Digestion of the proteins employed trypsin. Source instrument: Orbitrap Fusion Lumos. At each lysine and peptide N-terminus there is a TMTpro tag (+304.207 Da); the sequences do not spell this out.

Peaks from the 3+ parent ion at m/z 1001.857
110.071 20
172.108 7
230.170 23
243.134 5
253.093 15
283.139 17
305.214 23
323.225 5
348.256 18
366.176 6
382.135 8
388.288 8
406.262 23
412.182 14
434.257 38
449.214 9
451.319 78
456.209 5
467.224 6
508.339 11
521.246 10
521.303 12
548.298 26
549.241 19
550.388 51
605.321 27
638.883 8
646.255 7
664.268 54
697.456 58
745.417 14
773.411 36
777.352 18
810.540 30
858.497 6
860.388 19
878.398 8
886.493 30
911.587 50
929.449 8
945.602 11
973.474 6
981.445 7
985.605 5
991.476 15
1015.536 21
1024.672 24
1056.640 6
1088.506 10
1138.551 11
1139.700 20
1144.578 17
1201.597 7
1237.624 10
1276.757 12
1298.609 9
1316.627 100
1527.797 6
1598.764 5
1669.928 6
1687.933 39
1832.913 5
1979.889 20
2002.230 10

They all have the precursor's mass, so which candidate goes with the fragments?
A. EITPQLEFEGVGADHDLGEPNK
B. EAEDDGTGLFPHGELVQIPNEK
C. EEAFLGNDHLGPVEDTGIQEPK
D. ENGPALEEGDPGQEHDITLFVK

Answer D: ENGPALEEGDPGQEHDITLFVK.

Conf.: 0.99
Peak identities: 451.319 (y1); 550.388 (y2); 697.456 (y3); 810.540 (y4); 911.587 (y5); 1024.672 (y6); 1139.700 (y7); 1276.757 (y8); 638.883 (y8++); 1687.933 (y12); 434.257 (b1); 548.298 (b2); 605.321 (b3); 773.411 (b5); 886.493 (b6); 1015.536 (b7); 1144.578 (b8); 1201.597 (b9); 1316.627 (b10); 1598.764 (b13); 1979.889 (b16); 1669.928 (y12-H2O); 1298.609 (b10-H2O); 981.445 (b16-H2O++); 1088.506 (b18-H2O++); 406.262 (a1); 745.417 (a5); 858.497 (a6); 243.134 (LE internal); 253.093 (HD internal); 283.139 (PGQ internal); 366.176 (HDI internal); 382.135 (EHD internal); 412.182 (PGQE internal); 467.224 (HDIT internal); 549.241 (PGQEH internal); 664.268 (PGQEHD internal); 110.071 (Imm-H); 305.214 (cleaved tag)